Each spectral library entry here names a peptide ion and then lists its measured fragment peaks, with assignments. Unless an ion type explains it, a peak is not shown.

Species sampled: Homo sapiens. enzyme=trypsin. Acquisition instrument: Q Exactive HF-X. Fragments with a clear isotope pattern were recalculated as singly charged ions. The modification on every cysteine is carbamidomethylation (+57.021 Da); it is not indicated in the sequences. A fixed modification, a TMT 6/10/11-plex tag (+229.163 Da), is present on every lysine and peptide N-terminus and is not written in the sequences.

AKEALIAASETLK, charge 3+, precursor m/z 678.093
[102.0552, 0.03] imm E, [217.0825, 0.02] internal SE, [230.1709, 0.54] intact tag,
[301.2081, 0.03] b1, [376.2766, 0.41] y1, [489.3610, 0.17] y2,
[590.4093, 0.20] y3, [701.4465, 0.02] y4-18, [719.4519, 0.08] y4,
[759.5152, 0.09] a3, [787.5097, 0.34] b3, [806.4846, 0.17] y5,
[830.5519, 0.15] a4, [858.5472, 0.73] b4, [877.5213, 0.15] y6,
[943.6364, 0.38] a5, [948.5591, 0.18] y7, [971.6317, 1.00] b5,
[1056.7208, 0.14] a6, [1061.6417, 0.04] y8, [1084.7163, 0.55] b6,
[1127.7561, 0.03] a7, [1155.7535, 0.49] b7, [1226.7913, 0.18] b8,
[1285.8241, 0.03] a9, [1295.8131, 0.04] b9-18, [1313.8232, 0.06] b9,
[1424.8563, 0.04] b10-18, [1442.8669, 0.04] b10, [1525.9066, 0.04] b11-18,
[2032.2627, 0.39] precursor
Probability: 0.99

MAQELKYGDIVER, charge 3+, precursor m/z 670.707
[101.0712, 0.05] imm Q, [102.0551, 0.06] imm E, [112.0871, 0.05] imm R-17,
[136.0760, 0.12] imm Y, [158.0928, 0.07] y1-17, [175.1194, 0.43] y1,
[230.1709, 1.00] intact tag, [333.2165, 0.05] a1, [361.2117, 0.09] b1,
[432.2483, 0.05] b2, [516.3152, 0.21] y4, [560.3079, 0.04] b3,
[689.3497, 0.08] b4, [851.4246, 0.05] y7, [1159.6923, 0.07] b6,
[1494.8073, 0.39] b9, [1607.8915, 0.05] b10
Probability: 0.99

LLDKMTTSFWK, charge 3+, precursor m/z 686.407
[120.0811, 0.13] imm F, [159.0921, 0.10] imm W, [230.1710, 1.00] intact tag,
[315.2603, 0.15] a1, [343.2552, 0.26] b1, [376.2768, 0.34] y1,
[456.3397, 0.08] b2, [562.3569, 0.19] y2, [571.3673, 0.30] b3,
[709.4264, 0.08] y3, [796.4587, 0.10] y4, [897.5069, 0.04] y5,
[928.6260, 0.10] b4, [998.5540, 0.09] y6, [1031.6707, 0.06] a5,
[1059.6663, 0.09] b5, [1129.5939, 0.06] y7, [1132.7188, 0.04] a6,
[1160.7151, 0.07] b6, [1261.7622, 0.06] b7, [1320.8025, 0.05] a8,
[1330.7864, 0.05] b8-18, [1348.7954, 0.12] b8, [1467.8691, 0.09] a9,
[1495.8625, 0.06] b9
Probability: 0.99

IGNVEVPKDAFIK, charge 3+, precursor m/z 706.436
[102.0552, 0.05] imm E, [120.0811, 0.15] imm F, [230.1710, 1.00] intact tag,
[245.1818, 0.03] y2(2+), [315.2604, 0.12] a1, [343.2552, 0.11] b1,
[376.2769, 0.41] y1, [400.2786, 0.05] b2, [486.3254, 0.03] a3,
[489.3614, 0.09] y2, [514.3212, 0.10] b3, [570.3466, 0.04] internal PKD,
[585.3947, 0.05] a4, [613.3890, 0.07] b4, [636.4313, 0.04] y3,
[714.4368, 0.06] a5, [725.4055, 0.07] b5-17, [742.4327, 0.23] b5,
[813.5059, 0.03] a6, [822.4946, 0.05] y5, [841.5015, 0.13] b6,
[1276.8071, 0.30] y7, [1375.8765, 0.05] y8, [1481.8823, 0.04] b10,
[1600.9568, 0.04] a11, [1628.9463, 0.05] b11
Probability: 0.99